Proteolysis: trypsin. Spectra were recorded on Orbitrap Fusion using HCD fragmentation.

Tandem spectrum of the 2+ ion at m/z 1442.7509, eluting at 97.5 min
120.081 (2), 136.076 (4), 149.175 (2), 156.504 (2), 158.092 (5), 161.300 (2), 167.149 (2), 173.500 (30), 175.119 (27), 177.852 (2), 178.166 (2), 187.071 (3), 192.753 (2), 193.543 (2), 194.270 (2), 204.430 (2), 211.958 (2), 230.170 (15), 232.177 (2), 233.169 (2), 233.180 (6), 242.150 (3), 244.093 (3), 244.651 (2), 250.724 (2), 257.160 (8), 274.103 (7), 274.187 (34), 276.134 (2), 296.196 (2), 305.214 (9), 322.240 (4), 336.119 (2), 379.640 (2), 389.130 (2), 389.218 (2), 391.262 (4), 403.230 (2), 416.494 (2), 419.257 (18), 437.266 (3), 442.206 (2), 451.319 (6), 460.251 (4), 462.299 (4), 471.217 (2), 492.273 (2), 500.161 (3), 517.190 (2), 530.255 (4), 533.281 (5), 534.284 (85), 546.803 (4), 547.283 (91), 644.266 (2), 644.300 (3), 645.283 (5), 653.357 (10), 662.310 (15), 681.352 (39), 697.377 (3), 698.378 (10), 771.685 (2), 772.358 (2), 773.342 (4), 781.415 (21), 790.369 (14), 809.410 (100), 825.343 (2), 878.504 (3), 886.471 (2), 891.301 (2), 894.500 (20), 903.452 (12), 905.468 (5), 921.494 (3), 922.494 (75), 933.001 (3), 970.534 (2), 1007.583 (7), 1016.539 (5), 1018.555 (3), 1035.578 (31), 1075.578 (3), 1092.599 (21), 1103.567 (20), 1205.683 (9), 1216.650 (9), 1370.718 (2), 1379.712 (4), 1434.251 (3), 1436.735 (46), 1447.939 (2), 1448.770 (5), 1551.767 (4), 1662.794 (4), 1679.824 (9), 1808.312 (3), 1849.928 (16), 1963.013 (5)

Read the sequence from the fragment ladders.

The 2+ precursor at m/z 1442.7509 corresponds to a neutral mass of 2883.487 Da.

Beginning at water plus a proton (19.018), read the y ions from the C-terminus:
y1 175.119: +156.101 = R
y2 274.187: +99.068 = V
y3 403.230: +129.043 = E
y4 460.251: +57.021 = G
y5 547.283: +87.032 = S
y6 662.310: +115.027 = D
y7 790.369: +128.059 = Q
y8 903.452: +113.083 = L/I
y9 1016.539: +113.087 = L/I
y10 1103.567: +87.028 = S
y11 1216.650: +113.083 = L/I
y12 1379.712: +163.062 = Y
y13 1436.735: +57.023 = G
y14 1551.767: +115.032 = D
y15 1679.824: +128.057 = Q
y17 1849.928: +170.104 = a gap (could be A + V, or G + L/I, in either order)
y18 1963.013: +113.085 = L/I
Last y -> MH+ (whole peptide): 921.48 = a gap, not read here

b ions: N-terminus first, starting mass one proton (1.007):
b1 419.257: +418.250 = N with the terminal +304.21
b2 534.284: +115.027 = D
b3 681.352: +147.068 = F
b4 809.410: +128.058 = Q
b5 922.494: +113.084 = L/I
b6 1035.578: +113.084 = L/I
b7 1092.599: +57.021 = G
b8 1205.683: +113.084 = L/I
b10 1448.770: +243.087 = a gap (could be D + Q, or E + N, or G + W, in either order)

The spectrum matches [TMTpro]-NDFQLIGIQDGYLSLLQDSGEVR, whose calculated mass is 2883.494 Da. The ladders do not distinguish L from I.

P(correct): 99%
Identified fragments:
- immonium F, 120.081
- immonium Y, 136.076
- y(1)-NH3, 158.092
- y(1), 175.119
- internal GE, 187.071
- internal QL, 242.150
- internal QD, 244.093
- y(2)-NH3, 257.160
- internal SGE, 274.103
- y(2), 274.187
- internal FQ, 276.134
- cleaved tag, 305.214
- internal DGY, 336.119
- internal DSGE, 389.130
- internal FQL, 389.218
- a(1), 391.262
- y(3), 403.230
- b(1), 419.257
- y(4), 460.251
- y(5)-NH3, 530.255
- b(2), 534.284
- y(5), 547.283
- y(6)-H2O, 644.300
- y(6)-NH3, 645.283
- a(3), 653.357
- y(6), 662.310
- b(3), 681.352
- y(7)-H2O, 772.358
- y(7)-NH3, 773.342
- a(4), 781.415
- y(7), 790.369
- b(4), 809.410
- a(5), 894.500
- y(8), 903.452
- b(5)-NH3, 905.468
- b(5), 922.494
- a(6), 1007.583
- y(9), 1016.539
- b(6)-NH3, 1018.555
- b(6), 1035.578
- b(7)-NH3, 1075.578
- b(7), 1092.599
- y(10), 1103.567
- b(8), 1205.683
- y(11), 1216.650
- y(12), 1379.712
- precursor-NH3²⁺, 1434.251
- y(13), 1436.735
- b(10), 1448.770
- y(14), 1551.767
- y(15)-NH3, 1662.794
- y(15), 1679.824
- y(17), 1849.928
- y(18), 1963.013